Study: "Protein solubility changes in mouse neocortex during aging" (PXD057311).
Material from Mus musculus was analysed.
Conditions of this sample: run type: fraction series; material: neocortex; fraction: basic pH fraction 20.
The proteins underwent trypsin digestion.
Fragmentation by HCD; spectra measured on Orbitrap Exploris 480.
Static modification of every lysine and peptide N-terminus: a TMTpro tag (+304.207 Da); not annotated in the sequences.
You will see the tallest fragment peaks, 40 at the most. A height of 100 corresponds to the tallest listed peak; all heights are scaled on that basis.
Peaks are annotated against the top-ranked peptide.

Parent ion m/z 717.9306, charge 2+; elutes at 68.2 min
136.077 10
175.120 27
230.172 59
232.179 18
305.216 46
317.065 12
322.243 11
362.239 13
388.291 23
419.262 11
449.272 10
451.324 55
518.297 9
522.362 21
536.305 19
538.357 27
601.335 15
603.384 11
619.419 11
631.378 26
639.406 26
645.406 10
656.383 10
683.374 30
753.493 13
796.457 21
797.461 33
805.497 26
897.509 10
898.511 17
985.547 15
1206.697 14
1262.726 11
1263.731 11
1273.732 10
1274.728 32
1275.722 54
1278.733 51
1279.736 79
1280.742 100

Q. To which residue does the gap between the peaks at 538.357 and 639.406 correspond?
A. The two peaks differ by 101.049; this matches threonine (T), residue mass 101.048.

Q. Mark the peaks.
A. y(1)+ +K at 451.324 | y(2)+ +S at 538.357 | y(3)+ +T at 639.406 | b(1)+ +G at 362.239 | b(2)+ +S at 449.272 | b(3)+ +S at 536.305 | b(4)+ +F at 683.374 | b(5)+ +L at 796.457 | b(6)+ +T at 897.509 | b(3)-H2O+ at 518.297 | whole tag at 305.216

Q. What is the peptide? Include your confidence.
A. GSSFLTSK, probability 99%

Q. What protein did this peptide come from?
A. DmX-like protein 1 (Dmxl1, Q6PNC0), residues 1894 to 1901.